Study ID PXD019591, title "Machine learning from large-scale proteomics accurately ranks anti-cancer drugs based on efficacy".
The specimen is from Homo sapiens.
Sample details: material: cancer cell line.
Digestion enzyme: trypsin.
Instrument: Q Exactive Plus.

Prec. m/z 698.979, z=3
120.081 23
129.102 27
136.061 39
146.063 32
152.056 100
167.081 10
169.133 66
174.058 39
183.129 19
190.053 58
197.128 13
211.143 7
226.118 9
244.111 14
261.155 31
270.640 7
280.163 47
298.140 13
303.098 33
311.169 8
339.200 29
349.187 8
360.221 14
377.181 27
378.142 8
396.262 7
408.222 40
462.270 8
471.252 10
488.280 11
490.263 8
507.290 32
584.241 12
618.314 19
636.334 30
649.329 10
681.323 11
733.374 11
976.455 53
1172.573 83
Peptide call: [+42.0106]-M[+15.9949]EVS[+79.9663]PLQPVNENMQVNK
Estimated confidence: confident, 98%
PTMs: acetylation on the N-terminus, oxidation on M1 and phosphorylation on S4
Explained intensity: 34%
Bond coverage: 7 of 16
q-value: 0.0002
Neutral mass: 2093.915 Da
Identified fragments:
mz,ion
129.10,y1-H2O
190.05,b1
261.16,y2
311.17,int PVN
339.20,int PLQ
360.22,y3
378.14,int S[+79.9663]PL
471.25,y4-NH3
488.28,y4
584.24,b5-H3PO4
733.37,y6
976.46,y8
1172.57,y10